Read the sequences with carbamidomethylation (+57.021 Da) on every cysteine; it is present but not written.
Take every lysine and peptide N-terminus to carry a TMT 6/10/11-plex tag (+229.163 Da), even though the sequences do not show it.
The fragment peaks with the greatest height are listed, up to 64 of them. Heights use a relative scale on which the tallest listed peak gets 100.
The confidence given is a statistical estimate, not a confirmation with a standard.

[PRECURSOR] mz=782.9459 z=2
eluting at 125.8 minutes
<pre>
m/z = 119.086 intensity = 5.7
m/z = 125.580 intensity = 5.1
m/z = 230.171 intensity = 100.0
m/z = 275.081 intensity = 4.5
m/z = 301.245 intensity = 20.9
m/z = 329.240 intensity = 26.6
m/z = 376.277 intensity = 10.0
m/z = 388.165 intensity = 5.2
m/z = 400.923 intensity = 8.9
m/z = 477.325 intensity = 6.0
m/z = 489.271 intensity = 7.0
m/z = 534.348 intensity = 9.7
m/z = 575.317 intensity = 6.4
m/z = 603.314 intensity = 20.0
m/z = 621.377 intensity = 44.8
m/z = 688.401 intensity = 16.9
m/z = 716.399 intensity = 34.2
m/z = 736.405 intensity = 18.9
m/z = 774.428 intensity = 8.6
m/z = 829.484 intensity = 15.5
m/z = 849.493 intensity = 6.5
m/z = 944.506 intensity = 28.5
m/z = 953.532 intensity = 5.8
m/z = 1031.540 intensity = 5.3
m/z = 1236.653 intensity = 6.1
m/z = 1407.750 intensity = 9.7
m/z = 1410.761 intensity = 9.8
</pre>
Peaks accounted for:
whole tag 230.171
internal CN 275.081
a1 301.245
b1 329.240
y1 376.277
internal CNL 388.165
y2 477.325
b2 489.271
y3 534.348
a3 575.317
b3 603.314
y4 621.377
a4 688.401
b4 716.399
y5 736.405
parent-NH3^2 774.428
b5 829.484
y6 849.493
b6 944.506
b7 1031.540
y9 1236.653
Top hit: VCNLIDSGTK [confident]
Modifications: only the fixed ones
Molecular formula: C61[13C]8H119N15[15N]2O21S
Theoretical neutral mass: 1563.8696 Da
Share of listed intensity explained: 90%
Bonds covered: 9 of 9
Source protein: Methylmalonate-semialdehyde/malonate-semialdehyde dehydrogenase [acylating], mitochondrial (Aldh6a1, Q9EQ20)
Residues: 367-376
Taxon: Mus musculus
Observed mass: 1563.877 Da
Residues whose order the peaks leave open: none

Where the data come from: Sampled organism(s): Mus musculus. The study asks how the depalmitoylation enzyme APT1 (Lypla1) shapes insulin secretion and β-cell failure in diabetes. Palmitoylated proteins were enriched by acyl-resin assisted capture from pancreatic islets of APT1 global knockout mice and profiled by TMT-labelled proteomics to find APT1 substrates, leading to Scamp1. The sample: material: pancreatic islets; extract: acyl-RAC palmitoylated protein enrichment. Protein cleavage by trypsin. Tandem mass spectra were obtained on Q Exactive HF.